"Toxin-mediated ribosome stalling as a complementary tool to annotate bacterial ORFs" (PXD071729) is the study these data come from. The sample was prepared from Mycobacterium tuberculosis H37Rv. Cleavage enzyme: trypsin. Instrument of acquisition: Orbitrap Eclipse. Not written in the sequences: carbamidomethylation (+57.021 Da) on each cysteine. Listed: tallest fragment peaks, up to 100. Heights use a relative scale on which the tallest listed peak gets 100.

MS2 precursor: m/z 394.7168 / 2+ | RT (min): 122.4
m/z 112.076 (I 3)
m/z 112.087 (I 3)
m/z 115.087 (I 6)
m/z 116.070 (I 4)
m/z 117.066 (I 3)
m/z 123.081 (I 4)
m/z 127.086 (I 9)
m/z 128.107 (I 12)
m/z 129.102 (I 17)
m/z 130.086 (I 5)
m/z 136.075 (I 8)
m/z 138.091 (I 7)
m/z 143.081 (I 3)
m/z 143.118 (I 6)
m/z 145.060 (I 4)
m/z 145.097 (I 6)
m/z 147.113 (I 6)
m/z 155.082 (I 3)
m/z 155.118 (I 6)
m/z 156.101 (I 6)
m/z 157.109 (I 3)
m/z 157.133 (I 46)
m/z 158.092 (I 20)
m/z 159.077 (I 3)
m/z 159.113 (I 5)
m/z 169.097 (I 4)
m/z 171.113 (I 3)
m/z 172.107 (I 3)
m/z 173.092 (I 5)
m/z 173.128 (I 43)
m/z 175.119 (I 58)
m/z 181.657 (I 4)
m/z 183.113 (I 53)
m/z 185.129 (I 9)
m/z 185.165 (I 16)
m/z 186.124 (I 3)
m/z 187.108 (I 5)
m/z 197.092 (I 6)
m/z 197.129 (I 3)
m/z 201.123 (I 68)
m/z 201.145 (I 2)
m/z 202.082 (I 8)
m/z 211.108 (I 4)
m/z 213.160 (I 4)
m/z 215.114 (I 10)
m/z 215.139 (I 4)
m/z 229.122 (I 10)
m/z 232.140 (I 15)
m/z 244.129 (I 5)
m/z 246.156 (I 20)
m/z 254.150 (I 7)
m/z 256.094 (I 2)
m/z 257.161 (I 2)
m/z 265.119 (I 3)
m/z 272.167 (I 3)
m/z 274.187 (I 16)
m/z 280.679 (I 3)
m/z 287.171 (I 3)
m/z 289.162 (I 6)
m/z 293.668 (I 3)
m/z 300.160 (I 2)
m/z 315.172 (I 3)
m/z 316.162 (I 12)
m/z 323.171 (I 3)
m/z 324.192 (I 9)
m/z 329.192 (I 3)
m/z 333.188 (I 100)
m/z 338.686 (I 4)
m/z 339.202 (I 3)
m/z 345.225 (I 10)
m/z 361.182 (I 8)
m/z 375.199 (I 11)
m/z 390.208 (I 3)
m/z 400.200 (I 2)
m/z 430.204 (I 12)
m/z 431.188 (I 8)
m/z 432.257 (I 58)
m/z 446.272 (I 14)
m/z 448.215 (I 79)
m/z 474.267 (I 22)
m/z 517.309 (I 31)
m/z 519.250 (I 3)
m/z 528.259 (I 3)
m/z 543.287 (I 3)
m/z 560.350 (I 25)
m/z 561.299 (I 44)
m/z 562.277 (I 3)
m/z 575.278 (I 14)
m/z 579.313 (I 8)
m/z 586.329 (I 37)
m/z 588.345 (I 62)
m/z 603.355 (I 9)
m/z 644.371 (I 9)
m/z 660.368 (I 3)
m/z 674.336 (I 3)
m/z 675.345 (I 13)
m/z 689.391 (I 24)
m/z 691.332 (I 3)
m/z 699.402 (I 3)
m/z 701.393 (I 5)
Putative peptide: SGGLVEAR
Probability correct: 0.90
PTMs: none
Formula: C32H57N11O12
Calculated mass: 787.4188 Da
Share of listed intensity explained: 14%
Bond coverage: 7 of 7
Species: Mycobacterium tuberculosis
Residues whose order the peaks leave open: none
Assignments:
m/z 112.087: imm R-NH3
m/z 117.066: a2
m/z 145.060: b2
m/z 157.109: y1-H2O
m/z 158.092: y1-NH3
m/z 175.119: y1
m/z 202.082: b3
m/z 229.122: y4-NH3²⁺
m/z 246.156: y2
m/z 375.199: y3
m/z 474.267: y4
m/z 644.371: y6
m/z 701.393: y7
Likely also present: VTAALTGR, 2+, precursor 394.73. Ions: b2 201.123, y2 232.140, y3 333.188, y4 446.272, y5 517.309, y6 588.345, y7 689.391